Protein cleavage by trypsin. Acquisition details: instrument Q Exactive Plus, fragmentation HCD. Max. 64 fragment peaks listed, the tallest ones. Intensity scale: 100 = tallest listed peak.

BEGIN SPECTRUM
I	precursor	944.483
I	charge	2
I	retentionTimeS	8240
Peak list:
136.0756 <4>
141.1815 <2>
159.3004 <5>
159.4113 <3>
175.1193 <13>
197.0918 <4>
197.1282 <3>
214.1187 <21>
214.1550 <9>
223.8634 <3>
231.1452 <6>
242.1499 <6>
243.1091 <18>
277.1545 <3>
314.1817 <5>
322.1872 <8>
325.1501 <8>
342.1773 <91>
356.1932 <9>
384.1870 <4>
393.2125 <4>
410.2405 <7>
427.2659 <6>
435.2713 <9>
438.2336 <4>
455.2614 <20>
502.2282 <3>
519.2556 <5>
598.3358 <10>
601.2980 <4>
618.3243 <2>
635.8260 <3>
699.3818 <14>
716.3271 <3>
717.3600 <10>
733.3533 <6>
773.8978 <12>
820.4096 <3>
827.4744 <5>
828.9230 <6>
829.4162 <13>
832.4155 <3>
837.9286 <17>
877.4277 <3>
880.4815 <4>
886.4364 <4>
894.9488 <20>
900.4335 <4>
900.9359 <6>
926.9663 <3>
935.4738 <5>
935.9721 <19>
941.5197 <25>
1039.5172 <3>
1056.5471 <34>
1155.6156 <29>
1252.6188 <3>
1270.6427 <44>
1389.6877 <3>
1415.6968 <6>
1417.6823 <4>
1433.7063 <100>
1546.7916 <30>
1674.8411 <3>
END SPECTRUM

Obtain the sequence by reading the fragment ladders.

The precursor is at m/z 944.483, its charge is 2+, and its neutral mass is 1886.951 Da.

With water plus a proton (19.018) as the starting point, the y ladder from the C-terminus reads:
y1 175.1193: +156.1015 = R
y2 322.1872: +147.0679 = F
y3 435.2713: +113.0841 = L/I
y4 598.3358: +163.0645 = Y
y5 699.3818: +101.0460 = T
y6 827.4744: +128.0926 = K
y7 941.5197: +114.0453 = N
y8 1056.5471: +115.0274 = D
y9 1155.6156: +99.0685 = V
y10 1270.6427: +115.0271 = D
y11 1433.7063: +163.0636 = Y
y12 1546.7916: +113.0853 = L/I
y13 1674.8411: +128.0495 = Q
Last y -> MH+ (whole peptide): 213.12 = possibly G + R, or N + V (order not shown)

Starting from a proton (1.007), the b series reads from the N-terminus:
b2 214.1187: +213.1114 = possibly G + R, or N + V (order not shown)
b3 342.1773: +128.0586 = Q
b4 455.2614: +113.0841 = L/I
b5 618.3243: +163.0629 = Y
b6 733.3533: +115.0290 = D
b7 832.4155: +99.0622 = V

Reading, N- to C-terminus: <gap 213.1114>QLYDVDNKTYLFR (unresolved stretches are given as masses). Each L may be isoleucine.

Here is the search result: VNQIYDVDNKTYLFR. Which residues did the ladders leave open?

VN weighs 213.111, for the gap of 213.1114.
Its calculated mass is 1886.953 Da, and the precursor gives 1886.951.

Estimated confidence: very strong, 99%
Matched peaks: 136.08 (imm(Y)), 175.12 (y1), 197.09 (b2-NH3), 214.12 (b2), 214.16 (internal QI-CO), 242.15 (internal QI), 243.11 (internal NQ), 277.15 (internal IY), 314.18 (a3), 322.19 (y2), 325.15 (b3-NH3), 342.18 (b3), 356.19 (internal NQI), 393.21 (internal KTY), 427.27 (a4), 435.27 (y3), 438.23 (b4-NH3), 455.26 (b4), 519.26 (internal NQIY), 598.34 (y4), 601.30 (b5-NH3), 618.32 (b5), 635.83 (y10(2+)), 699.38 (y5), 716.33 (b6-NH3), 717.36 (y11(2+)), 733.35 (b6), 773.90 (y12(2+)), 827.47 (y6), 828.92 (y13-H2O(2+)), 829.42 (y13-NH3(2+)), 832.42 (b7), 837.93 (y13(2+)), 886.44 (y14-NH3(2+)), 894.95 (y14(2+)), 935.47 (precursor-H2O(2+)), 935.97 (precursor-NH3(2+)), 941.52 (y7), 1039.52 (y8-NH3), 1056.55 (y8), 1155.62 (y9), 1270.64 (y10), 1415.70 (y11-H2O), 1433.71 (y11), 1546.79 (y12), 1674.84 (y13)